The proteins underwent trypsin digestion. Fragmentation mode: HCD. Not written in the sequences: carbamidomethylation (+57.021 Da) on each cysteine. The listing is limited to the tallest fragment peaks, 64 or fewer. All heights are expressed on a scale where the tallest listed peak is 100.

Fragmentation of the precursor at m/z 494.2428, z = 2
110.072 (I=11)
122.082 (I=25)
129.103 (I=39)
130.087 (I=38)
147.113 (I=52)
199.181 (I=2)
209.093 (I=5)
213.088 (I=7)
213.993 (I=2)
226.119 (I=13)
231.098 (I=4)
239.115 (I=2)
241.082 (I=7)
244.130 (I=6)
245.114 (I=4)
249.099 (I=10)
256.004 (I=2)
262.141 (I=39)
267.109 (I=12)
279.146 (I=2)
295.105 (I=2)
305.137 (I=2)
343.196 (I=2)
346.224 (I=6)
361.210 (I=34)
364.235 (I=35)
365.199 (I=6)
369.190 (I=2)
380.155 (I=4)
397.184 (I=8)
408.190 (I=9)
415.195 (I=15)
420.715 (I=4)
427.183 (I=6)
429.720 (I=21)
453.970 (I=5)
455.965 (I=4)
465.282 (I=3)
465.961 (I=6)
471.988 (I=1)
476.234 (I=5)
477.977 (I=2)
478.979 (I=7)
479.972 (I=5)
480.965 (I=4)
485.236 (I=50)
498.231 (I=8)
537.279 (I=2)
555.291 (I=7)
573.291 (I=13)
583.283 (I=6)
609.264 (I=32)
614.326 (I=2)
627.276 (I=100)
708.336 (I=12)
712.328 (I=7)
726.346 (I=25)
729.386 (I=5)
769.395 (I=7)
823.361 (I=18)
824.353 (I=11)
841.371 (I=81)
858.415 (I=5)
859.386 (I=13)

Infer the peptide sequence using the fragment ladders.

Neutral precursor mass: 986.471 Da, from m/z 494.2428 at charge 2+.

y ladder (C-terminus first), start = water + proton (19.018):
y1 147.113: +128.095 = K
y2 262.141: +115.028 = D
y3 361.210: +99.069 = V
y4 476.234: +115.024 = D
y5 573.291: +97.057 = P
y6 729.386: +156.095 = R
From the last y ion up to MH+: 258.09 = possibly E + E

Start at 1.007 (a proton) and follow the b series from the N-terminus:
b 415.195: +414.188 = a gap (residues unknown)
b 627.276: +212.081 = a gap, perhaps D + P
b 726.346: +99.070 = V
b 841.371: +115.025 = D
What is left from the last b ion to MH+ less water: 128.10 = K

From these steps alone: <258.09>RPDVDK.

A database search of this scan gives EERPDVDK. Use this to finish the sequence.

258.09: EE, 258.085 by calculation
Peptide mass: 986.467 Da (calculated).

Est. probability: 0.99
What each peak is:
147.113 → y1
262.141 → y2
361.210 → y3
476.234 → y4
573.291 → y5
729.386 → y6
365.199 → y6++
429.720 → y7++
415.195 → b3
627.276 → b5
726.346 → b6
841.371 → b7
129.103 → y1-H2O
130.087 → y1-NH3
244.130 → y2-H2O
245.114 → y2-NH3
343.196 → y3-H2O
420.715 → y7-H2O++
241.082 → b2-H2O
397.184 → b3-H2O
609.264 → b5-H2O
305.137 → b5-H2O++
708.336 → b6-H2O
823.361 → b7-H2O
231.098 → a2
485.236 → precursor-H2O++
213.088 → int(PD)
369.190 → int(RPD)
427.183 → int(PDVD)
498.231 → int(ERPD)